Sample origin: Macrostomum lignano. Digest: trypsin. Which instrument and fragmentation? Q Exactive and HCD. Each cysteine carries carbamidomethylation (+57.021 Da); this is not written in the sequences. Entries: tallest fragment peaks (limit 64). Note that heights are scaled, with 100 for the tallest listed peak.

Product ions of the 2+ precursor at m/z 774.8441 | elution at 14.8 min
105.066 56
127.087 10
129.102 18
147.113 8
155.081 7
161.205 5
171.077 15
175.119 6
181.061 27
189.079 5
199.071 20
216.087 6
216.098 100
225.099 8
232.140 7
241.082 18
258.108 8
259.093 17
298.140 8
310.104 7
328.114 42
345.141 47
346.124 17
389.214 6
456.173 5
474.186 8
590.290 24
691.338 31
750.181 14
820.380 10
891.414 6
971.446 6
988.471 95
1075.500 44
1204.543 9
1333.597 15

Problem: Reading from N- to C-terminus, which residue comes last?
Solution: Lysine, K.

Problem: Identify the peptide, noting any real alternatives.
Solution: SQEESPAETSNGNAK
Posterior probability: 99%

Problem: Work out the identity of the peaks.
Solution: 147.113 -> y1+, 389.214 -> y4+, 590.290 -> y6+, 691.338 -> y7+, 820.380 -> y8+, 891.414 -> y9+, 988.471 -> y10+, 1075.500 -> y11+, 1204.543 -> y12+, 1333.597 -> y13+, 216.098 -> b2+, 345.141 -> b3+, 474.186 -> b4+, 129.102 -> y1-H2O+, 971.446 -> y10-NH3+, 199.071 -> b2-NH3+, 328.114 -> b3-NH3+, 456.173 -> b4-H2O+, 241.082 -> int EE-H2O, 258.108 -> int QE, 259.093 -> int EE, 298.140 -> int PAE, 346.124 -> int EES

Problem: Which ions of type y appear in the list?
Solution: y1, y4, y6, y7, y8, y9, y10, y11, y12 and y13.

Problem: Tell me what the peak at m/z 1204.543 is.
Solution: That's y12+ at m/z 1204.543, in other words the last 12 residues (ESPAETSNGNAK), charge 1+.

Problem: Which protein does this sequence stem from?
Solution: Perilipin (A0A1I8IAZ3), residues 292 to 306; the same sequence is also encoded elsewhere (other genes: 2).

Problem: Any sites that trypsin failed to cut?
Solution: Count: 0.